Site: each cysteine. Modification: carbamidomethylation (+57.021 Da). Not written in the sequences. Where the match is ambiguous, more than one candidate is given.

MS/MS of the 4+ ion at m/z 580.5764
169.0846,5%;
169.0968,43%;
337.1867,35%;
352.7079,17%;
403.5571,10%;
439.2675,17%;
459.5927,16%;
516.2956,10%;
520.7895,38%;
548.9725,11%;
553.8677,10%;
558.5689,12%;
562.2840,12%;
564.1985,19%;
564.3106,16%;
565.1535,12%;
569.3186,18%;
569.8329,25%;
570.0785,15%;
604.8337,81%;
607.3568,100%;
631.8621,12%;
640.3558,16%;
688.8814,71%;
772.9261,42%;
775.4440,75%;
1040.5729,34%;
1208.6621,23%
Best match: KPAAAPAPAPAPAPAPAK(gg)PKEEK - 0.45 / KPAAAPAPAPAPAPAPAKPK(gg)EEK - 0.35 / KPAAAPAPAPAPAPAPAKPKEEK(gg) - 0.10
These differ only in where the modification sits.
From protein: Myosin light chain 1/3, skeletal muscle isoform (Myl1, P05977); Protein positions: 9-31; Observed mass: 2318.276 Da
Peak labels under the best match: int PA = 169.0968, int APAP = 337.1867, b8^2 = 352.7079, y10^3 = 403.5571, b5 = 439.2675, y12^3 = 459.5927, b12^2 = 520.7895, b14^2 = 604.8337, b7 = 607.3568, b15^2 = 640.3558, b16^2 = 688.8814, y14^2 = 772.9261, b9 = 775.4440, b12 = 1040.5729, b14 = 1208.6621

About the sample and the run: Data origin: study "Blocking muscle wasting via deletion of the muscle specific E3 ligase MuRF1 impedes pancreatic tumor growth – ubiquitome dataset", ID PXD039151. Taxonomy: Mus musculus. The study asks whether the muscle-specific E3 ubiquitin ligase MuRF1 is required for muscle wasting caused by pancreatic cancer. Wild-type and MuRF1 knockout mice received orthotopic KPC pancreatic tumor cells or saline (sham), and tibialis anterior muscles were collected over tumor progression. This dataset covers the ubiquitinome, measured on pooled muscle samples per group. Digestion enzyme: trypsin. The instrument in this experiment was Orbitrap Fusion Lumos; ions were fragmented by HCD.